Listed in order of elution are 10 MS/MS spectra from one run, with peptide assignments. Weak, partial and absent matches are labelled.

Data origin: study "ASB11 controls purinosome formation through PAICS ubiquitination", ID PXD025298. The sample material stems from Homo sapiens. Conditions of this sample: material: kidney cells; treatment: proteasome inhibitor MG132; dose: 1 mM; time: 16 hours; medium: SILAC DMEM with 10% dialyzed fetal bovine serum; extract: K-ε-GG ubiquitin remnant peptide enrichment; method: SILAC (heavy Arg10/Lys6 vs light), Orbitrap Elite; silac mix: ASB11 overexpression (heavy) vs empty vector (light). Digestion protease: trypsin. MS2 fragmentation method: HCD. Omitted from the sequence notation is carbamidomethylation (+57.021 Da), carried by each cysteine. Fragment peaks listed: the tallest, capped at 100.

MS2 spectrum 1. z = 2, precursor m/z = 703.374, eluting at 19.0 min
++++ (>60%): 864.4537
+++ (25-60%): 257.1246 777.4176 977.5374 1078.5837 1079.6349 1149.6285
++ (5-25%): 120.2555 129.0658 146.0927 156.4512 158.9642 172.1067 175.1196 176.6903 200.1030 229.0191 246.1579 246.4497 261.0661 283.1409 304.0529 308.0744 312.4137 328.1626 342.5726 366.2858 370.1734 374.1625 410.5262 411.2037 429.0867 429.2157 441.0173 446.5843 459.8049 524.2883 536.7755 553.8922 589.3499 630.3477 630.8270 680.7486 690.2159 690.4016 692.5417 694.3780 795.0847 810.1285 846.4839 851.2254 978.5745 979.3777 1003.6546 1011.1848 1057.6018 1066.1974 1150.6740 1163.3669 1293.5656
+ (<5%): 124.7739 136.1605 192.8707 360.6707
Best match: GAQATLSSTTK(+114.04)AR
Probability correct: 99%
Modified residues: a diglycine remnant of ubiquitin on K11; Formula: C56H100N20O22; Calculated mass: 1404.7321 Da; Cleavages seen: 10 of 12; Source protein: Protein flightless-1 homolog (FLII, Q13045); Location: 661-673; Order taken from the database: G1-A2, T10-K11
Fragment ions: 175.12: y1, 246.16: y2, 589.35: y4, 690.40: y5, 777.42: y6, 864.45: y7, 977.54: y8, 1078.58: y9, 1149.63: y10, 129.07: b2, 257.12: b3, 328.16: b4, 429.22: b5, 630.35: y11-18^2+, 630.83: y11-17^2+, 411.20: b5-18, 524.29: b6-18, 694.38: p-18^2+, 172.11: internal-AQ-28, 200.10: internal-AQ

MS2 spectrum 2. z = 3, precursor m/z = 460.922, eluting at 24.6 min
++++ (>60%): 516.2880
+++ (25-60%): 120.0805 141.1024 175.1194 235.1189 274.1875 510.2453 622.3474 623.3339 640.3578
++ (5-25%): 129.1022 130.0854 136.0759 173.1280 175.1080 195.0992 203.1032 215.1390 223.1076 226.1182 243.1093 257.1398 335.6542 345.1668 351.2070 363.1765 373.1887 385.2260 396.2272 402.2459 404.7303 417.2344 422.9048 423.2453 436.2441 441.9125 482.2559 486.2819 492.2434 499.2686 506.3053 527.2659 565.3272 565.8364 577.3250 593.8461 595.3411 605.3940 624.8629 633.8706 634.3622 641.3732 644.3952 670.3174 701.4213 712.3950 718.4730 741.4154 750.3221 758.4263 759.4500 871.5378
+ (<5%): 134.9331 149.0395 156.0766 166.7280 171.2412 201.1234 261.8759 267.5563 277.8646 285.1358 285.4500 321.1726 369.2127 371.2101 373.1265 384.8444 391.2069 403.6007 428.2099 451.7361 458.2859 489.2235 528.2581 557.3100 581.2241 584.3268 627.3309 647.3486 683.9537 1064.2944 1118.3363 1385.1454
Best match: HPQFLK(+114.04)NQVR
Probability correct: 99%
Modified residues: a diglycine remnant of ubiquitin on K6; Formula: C61H97N21O16; Calculated mass: 1379.7422 Da; Cleavages seen: 9 of 9; Source protein: Lathosterol oxidase (SC5D, O75845); Location: 65-74; Order taken from the database: none
Fragment ions: 175.12: y1, 274.19: y2, 402.25: y3, 516.29: y4, 758.43: y5, 622.35: y9^2+, 235.12: b2, 363.18: b3, 510.25: b4, 623.33: b5, 499.27: y4-17, 345.17: b3-18, 482.26: a4, 595.34: a5, 226.12: internal-PQ, 243.11: internal-NQ, 373.19: internal-PQF, 120.08: Imm-F

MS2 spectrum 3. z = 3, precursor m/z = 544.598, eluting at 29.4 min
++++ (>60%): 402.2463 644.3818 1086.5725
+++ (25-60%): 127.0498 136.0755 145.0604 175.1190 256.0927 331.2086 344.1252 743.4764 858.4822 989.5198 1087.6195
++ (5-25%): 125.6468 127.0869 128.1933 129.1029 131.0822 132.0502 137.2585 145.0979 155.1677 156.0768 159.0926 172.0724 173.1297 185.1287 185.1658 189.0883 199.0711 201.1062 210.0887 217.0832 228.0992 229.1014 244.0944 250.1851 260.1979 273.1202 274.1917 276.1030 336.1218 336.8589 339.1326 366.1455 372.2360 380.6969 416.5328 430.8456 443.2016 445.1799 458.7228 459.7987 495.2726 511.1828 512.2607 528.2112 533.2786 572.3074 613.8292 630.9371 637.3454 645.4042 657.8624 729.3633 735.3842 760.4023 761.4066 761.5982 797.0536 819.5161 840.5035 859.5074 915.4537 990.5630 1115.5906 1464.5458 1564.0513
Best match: GSENGTPMDVK(+114.04)AGVR
Probability correct: 99%
Modified residues: a diglycine remnant of ubiquitin on K11; Formula: C65H110N22O25S; Calculated mass: 1630.7733 Da; Cleavages seen: 11 of 14; Source protein: WD repeat-containing protein 62 (WDR62, O43379); Location: 482-496; Order taken from the database: G1-S2, E3-G5
Fragment ions: 175.12: y1, 274.19: y2, 331.21: y3, 402.25: y4, 644.38: y5, 743.48: y6, 372.24: y6^2+, 858.48: y7, 989.52: y8, 495.27: y8^2+, 1086.57: y9, 145.06: b2, 445.18: b5, 613.83: y11-18^2+, 735.38: y13-18^2+, 127.05: b2-18, 256.09: b3-18, 528.21: b6-18, 172.07: internal-NG, 189.09: internal-SE-28, 199.07: internal-SE-18, 201.11: internal-PM-28, 217.08: internal-SE, 229.10: internal-PM, 244.09: internal-EN, 273.12: internal-NGT, 344.13: internal-PMD, 443.20: internal-PMDV

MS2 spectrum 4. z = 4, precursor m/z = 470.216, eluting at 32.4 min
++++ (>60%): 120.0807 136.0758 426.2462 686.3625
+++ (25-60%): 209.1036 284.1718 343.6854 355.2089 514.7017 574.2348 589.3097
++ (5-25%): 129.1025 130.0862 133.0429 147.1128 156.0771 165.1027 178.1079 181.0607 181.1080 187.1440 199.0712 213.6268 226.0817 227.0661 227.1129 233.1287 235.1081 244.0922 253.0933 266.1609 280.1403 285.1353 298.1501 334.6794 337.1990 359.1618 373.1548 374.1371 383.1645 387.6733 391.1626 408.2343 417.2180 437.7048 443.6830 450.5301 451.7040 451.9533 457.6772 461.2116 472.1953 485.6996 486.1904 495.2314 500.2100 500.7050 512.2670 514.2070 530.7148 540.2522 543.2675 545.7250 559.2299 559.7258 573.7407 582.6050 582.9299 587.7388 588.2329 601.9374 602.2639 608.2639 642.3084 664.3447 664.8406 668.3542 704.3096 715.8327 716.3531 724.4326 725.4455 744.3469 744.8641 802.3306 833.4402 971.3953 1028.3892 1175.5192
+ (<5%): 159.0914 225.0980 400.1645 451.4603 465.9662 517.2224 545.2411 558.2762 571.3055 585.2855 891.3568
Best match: QDFCK(+114.04)DHFPYAAHK
Probability correct: 99%
Modified residues: a diglycine remnant of ubiquitin on K5; Formula: C84H116N24O24S; Calculated mass: 1876.8315 Da; Cleavages seen: 10 of 13; Source protein: AN1-type zinc finger protein 2A (ZFAND2A, Q8N6M9); Location: 30-43; Order taken from the database: Q1-D2, C4-K5, D6-H7
Fragment ions: 147.11: y1, 284.17: y2, 355.21: y3, 178.11: y3^2+, 426.25: y4, 213.63: y4^2+, 589.31: y5, 686.36: y6, 343.69: y6^2+, 417.22: y7^2+, 543.27: y9^2+, 744.35: y11^2+, 244.09: b2, 391.16: b3, 129.10: y1-18, 130.09: y1-17, 266.16: y2-18, 337.20: y3-18, 408.23: y4-18, 226.08: b2-18, 227.07: b2-17, 373.15: b3-18, 374.14: b3-17, 1028.39: b7-17, 514.21: b7-18^2+, 514.70: b7-17^2+, 587.74: b8-18^2+, 588.23: b8-17^2+, 181.11: internal-AH-28, 209.10: internal-AH, 225.10: internal-DH-28, 235.11: internal-YA, 253.09: internal-DH, 280.14: internal-AAH, 285.14: internal-HF, 400.16: internal-DHF, 495.23: internal-K(+114.04)DH, 540.25: internal-PYAAH, 642.31: internal-K(+114.04)DHF, 120.08: Imm-F, 133.04: Imm-C(cam), 136.08: Imm-Y

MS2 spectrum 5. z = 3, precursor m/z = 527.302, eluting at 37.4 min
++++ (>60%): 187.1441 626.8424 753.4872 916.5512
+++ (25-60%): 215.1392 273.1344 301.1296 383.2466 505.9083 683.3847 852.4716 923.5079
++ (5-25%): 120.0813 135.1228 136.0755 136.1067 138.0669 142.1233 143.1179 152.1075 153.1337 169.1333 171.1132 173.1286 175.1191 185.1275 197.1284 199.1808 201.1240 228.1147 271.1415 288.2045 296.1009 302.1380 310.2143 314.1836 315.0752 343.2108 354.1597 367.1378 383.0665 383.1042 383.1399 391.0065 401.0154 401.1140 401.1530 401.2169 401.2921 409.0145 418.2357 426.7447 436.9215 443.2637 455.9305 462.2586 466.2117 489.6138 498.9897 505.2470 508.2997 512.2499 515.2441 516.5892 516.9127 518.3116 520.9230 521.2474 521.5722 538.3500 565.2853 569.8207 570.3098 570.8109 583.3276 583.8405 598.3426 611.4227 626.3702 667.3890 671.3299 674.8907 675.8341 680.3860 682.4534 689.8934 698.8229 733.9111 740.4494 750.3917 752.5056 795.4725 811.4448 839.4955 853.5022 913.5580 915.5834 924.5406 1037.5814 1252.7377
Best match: LTLSK(+114.04)AGQEHLLR
Probability correct: 99%
Modified residues: a diglycine remnant of ubiquitin on K5; Formula: C68H118N22O21; Calculated mass: 1578.8842 Da; Cleavages seen: 11 of 12; Source protein: UDP-N-acetylhexosamine pyrophosphorylase (UAP1, Q16222); Location: 8-20; Order taken from the database: G7-Q8
Fragment ions: 175.12: y1, 288.20: y2, 401.29: y3, 538.35: y4, 667.39: y5, 852.47: y7, 426.74: y7^2+, 923.51: y8, 462.26: y8^2+, 583.33: y9^2+, 626.84: y10^2+, 418.24: y10^3+, 683.38: y11^2+, 455.93: y11^3+, 733.91: y12^2+, 489.61: y12^3+, 215.14: b2, 197.13: b2-18, 310.21: b3-18, 187.14: a2, 401.22: internal-SK(+114.04)A, 443.26: internal-LSK(+114.04)

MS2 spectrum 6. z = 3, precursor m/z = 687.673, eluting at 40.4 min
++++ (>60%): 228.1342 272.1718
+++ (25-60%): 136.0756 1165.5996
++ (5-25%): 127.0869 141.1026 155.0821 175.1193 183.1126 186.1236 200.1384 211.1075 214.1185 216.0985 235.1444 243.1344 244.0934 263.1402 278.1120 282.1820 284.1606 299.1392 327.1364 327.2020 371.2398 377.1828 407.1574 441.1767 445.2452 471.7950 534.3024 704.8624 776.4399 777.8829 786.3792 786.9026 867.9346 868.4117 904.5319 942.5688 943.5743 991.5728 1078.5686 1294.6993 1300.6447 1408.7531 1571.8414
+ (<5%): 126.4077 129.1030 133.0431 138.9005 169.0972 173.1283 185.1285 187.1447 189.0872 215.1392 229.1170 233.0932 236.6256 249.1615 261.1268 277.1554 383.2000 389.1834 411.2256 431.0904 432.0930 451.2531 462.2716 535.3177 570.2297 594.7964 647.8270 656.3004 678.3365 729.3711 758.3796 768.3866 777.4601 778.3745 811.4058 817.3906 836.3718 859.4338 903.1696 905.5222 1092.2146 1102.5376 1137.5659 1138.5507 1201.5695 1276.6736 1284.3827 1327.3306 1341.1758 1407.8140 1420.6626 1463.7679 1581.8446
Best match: INVYYNESSSQK(+114.04)YVPR
Probability correct: 99%
Modified residues: a diglycine remnant of ubiquitin on K12; Formula: C91H137N25O30; Calculated mass: 2059.9963 Da; Cleavages seen: 11 of 15; Source protein: Tubulin beta-6 chain (TUBB6, Q9BUF5); Location: 47-62; Order taken from the database: I1-N2, Y5-N6, S9-Q11
Fragment ions: 175.12: y1, 272.17: y2, 371.24: y3, 186.12: y3^2+, 534.30: y4, 776.44: y5, 1078.57: y8, 1165.60: y9, 647.83: y10^2+, 786.38: y12^2+, 228.13: b2, 327.20: b3, 211.11: b2-17, 200.14: a2, 214.12: internal-NV, 216.10: internal-SQ, 235.14: internal-VY-28, 244.09: internal-NE, 263.14: internal-VY, 278.11: internal-YN, 299.14: internal-YY-28, 327.14: internal-YY, 377.18: internal-NVY, 407.16: internal-YNE, 441.18: internal-YYN, 136.08: Imm-Y

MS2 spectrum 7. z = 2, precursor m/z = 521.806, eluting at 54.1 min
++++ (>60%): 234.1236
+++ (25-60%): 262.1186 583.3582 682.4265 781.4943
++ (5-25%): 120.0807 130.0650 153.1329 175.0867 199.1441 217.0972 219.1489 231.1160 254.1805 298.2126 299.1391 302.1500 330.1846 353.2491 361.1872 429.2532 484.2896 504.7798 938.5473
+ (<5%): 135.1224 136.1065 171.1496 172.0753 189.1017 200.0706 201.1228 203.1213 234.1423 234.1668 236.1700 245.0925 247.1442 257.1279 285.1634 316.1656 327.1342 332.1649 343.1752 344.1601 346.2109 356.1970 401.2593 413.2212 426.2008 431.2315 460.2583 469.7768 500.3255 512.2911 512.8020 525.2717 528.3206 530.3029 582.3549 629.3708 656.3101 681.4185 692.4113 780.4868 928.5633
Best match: unknown

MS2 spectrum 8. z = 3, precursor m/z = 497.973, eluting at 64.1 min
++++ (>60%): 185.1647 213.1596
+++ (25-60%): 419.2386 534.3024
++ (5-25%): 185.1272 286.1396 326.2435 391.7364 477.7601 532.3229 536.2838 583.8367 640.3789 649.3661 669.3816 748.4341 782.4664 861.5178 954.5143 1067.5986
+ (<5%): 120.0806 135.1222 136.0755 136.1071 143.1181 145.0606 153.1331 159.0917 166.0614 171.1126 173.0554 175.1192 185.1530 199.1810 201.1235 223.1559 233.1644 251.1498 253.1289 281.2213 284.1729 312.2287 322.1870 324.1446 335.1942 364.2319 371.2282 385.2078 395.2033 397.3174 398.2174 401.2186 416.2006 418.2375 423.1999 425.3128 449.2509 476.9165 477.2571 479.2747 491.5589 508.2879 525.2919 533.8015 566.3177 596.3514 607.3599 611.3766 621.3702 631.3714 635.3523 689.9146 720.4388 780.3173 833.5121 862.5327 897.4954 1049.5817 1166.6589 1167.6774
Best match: LVLK(+114.04)SKNGIHLR
Probability correct: 45%
Also possible: LVLKSK(+114.04)NGIHLR (45%)
The site of the modification is ambiguous.
Fragment ions under the best match: 175.12: y1, 1166.66: y9, 583.84: y9^2+, 640.38: y10^2+, 689.91: y11^2+, 213.16: b2, 326.24: b3, 631.37: y10-18^2+, 185.16: a2, 364.23: internal-IHL, 1167.68: y9 iso1

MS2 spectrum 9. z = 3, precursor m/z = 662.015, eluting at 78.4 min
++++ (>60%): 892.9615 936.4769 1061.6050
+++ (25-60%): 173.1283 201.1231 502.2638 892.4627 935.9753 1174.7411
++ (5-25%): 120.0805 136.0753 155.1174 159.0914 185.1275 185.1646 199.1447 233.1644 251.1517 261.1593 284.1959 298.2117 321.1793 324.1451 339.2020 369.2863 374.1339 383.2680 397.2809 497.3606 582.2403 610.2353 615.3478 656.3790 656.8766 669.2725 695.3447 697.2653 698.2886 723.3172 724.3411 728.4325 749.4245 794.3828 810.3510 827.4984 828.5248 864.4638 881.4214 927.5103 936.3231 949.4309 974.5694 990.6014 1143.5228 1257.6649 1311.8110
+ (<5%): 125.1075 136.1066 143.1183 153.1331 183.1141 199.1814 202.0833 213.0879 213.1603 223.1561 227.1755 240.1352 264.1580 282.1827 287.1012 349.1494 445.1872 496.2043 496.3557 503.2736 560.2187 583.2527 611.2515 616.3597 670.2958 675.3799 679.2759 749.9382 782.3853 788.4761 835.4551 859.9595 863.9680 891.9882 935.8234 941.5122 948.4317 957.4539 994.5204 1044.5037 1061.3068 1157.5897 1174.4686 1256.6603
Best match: unassigned

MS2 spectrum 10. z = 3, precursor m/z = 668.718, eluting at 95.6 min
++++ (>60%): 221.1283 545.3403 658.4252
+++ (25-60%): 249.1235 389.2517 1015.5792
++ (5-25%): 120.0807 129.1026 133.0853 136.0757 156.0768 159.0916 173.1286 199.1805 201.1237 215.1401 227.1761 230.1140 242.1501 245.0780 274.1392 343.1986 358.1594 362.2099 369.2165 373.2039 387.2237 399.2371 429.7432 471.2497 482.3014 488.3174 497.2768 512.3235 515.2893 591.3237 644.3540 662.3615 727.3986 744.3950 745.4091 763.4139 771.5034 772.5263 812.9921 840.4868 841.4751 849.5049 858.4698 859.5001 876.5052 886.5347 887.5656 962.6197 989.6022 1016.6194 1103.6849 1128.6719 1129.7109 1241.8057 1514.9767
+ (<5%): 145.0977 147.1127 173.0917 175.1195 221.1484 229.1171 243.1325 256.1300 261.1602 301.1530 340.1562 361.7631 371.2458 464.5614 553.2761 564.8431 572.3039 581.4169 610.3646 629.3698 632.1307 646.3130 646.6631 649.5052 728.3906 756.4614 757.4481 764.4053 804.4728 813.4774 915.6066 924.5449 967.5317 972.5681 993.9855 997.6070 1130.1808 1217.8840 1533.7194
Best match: TFLQTATLIEDILGVK(+114.04)K
Probability correct: 98%
Modified residues: a diglycine remnant of ubiquitin on K16; Formula: C91H154N22O28; Calculated mass: 2003.1303 Da; Cleavages seen: 14 of 16; Source protein: Short transient receptor potential channel 4-associated protein (TRPC4AP, Q8TEL6); Location: 203-219; Order taken from the database: T1-F2, Q4-T5
Fragment ions: 147.11: y1, 389.25: y2, 488.32: y3, 545.34: y4, 658.43: y5, 771.50: y6, 886.53: y7, 1015.58: y8, 1128.67: y9, 564.84: y9^2+, 249.12: b2, 362.21: b3, 591.32: b5, 662.36: b6, 763.41: b7, 876.51: b8, 989.60: b9, 129.10: y1-18, 371.25: y2-18, 997.61: y8-18, 812.99: y14-18^2+, 813.48: y14-17^2+, 644.35: b6-18, 745.41: b7-18, 858.47: b8-18, 972.57: b9-17, 221.13: a2, 145.10: internal-TA-28, 173.09: internal-TA, 199.18: internal-LI-28, 201.12: internal-DI-28, 215.14: internal-TL, 227.18: internal-LI, 229.12: internal-DI, 230.11: internal-QT, 242.15: internal-LQ, 243.13: internal-IE, 245.08: internal-ED, 256.13: internal-TAT-18, 261.16: internal-FL, 274.14: internal-TAT, 301.15: internal-QTA, 340.16: internal-IED-18, 343.20: internal-LQT, 358.16: internal-IED, 387.22: internal-TATL, 399.24: internal-GVK(+114.04), 471.25: internal-LIED, 512.32: internal-LGVK(+114.04), 120.08: Imm-F, 764.41: b7 iso1